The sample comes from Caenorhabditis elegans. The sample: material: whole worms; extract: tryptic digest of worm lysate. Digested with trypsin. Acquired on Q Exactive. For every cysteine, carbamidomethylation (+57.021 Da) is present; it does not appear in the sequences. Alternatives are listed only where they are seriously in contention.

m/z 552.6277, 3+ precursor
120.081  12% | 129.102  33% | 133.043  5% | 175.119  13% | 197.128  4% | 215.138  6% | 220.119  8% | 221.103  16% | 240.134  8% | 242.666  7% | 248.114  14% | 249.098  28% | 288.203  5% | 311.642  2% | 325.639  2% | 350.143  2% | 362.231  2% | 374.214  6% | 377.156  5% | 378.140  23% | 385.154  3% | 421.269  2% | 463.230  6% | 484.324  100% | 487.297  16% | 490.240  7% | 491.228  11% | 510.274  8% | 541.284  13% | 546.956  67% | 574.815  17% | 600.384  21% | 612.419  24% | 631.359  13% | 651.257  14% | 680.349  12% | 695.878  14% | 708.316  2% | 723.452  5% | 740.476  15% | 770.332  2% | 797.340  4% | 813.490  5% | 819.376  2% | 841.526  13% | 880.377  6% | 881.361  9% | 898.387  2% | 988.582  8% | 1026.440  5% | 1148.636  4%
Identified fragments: 120.081 immonium F, 133.043 immonium C(cam), 175.119 y1, 197.128 internal PV, 242.666 y4(2+), 248.114 b2-H2O, 249.098 b2-NH3, 288.203 y2, 325.639 b5-H2O(2+), 362.231 y6-NH3(2+), 377.156 b3-H2O, 378.140 b3-NH3, 421.269 y7(2+), 484.324 y4, 490.240 b4-H2O, 491.228 b4-NH3, 546.956 prec-NH3(3+), 574.815 y9(2+), 612.419 y5, 631.359 y10(2+), 651.257 b5-NH3, 695.878 y11(2+), 723.452 y6-NH3, 740.476 y6, 797.340 b6-H2O, 841.526 y7, 898.387 b7-H2O, 1026.440 b8-H2O
Peptide: QHEICFTQKPVLR (0.99)
PTMs: only the fixed ones
Elemental formula: C73H118N22O20S
Calculated mass: 1654.8613 Da
Intensity explained: 69%
Backbone bonds with an ion: 9 of 12
Protein match: Vitellogenin-6 (vit-6, P18948)
Residues: 1565-1577
Neutral mass: 1654.861 Da